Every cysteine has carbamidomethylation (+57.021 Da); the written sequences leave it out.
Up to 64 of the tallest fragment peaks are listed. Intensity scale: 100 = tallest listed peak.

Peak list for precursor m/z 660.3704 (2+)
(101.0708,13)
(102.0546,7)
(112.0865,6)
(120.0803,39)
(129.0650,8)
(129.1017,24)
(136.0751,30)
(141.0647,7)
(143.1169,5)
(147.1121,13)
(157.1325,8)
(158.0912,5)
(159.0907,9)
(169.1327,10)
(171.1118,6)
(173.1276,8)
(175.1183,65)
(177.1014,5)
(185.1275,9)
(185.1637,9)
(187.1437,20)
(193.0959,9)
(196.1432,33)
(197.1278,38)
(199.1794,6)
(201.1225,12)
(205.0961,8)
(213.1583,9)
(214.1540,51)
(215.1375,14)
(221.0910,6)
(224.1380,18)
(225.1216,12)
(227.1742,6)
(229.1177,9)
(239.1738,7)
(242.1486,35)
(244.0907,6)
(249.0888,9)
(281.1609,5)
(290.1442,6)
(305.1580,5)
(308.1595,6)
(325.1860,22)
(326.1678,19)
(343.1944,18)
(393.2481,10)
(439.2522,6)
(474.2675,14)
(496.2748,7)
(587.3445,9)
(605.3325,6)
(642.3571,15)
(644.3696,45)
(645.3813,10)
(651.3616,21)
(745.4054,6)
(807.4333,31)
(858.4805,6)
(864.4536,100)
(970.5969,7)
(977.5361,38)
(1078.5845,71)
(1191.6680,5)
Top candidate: unassigned
Precursor neutral mass: 1318.726 Da

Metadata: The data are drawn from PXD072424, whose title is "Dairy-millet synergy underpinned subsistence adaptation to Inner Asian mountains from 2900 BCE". Palaeoproteomic analysis of archaeological human dental calculus from a long-used mountain cemetery, spanning about 3000 BCE to 1400 CE. It traces dairy consumption, including the milk species, over time alongside isotope evidence for millet consumption. Each run is calculus from one individual, with one individual injected twice. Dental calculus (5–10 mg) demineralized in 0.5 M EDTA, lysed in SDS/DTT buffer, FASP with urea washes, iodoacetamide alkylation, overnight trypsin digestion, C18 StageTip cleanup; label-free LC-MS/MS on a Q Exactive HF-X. Recorded for this sample: organism: Homo sapiens; material: dental calculus; extract: EDTA demineralization, FASP tryptic digest. Protein digestion was performed with trypsin.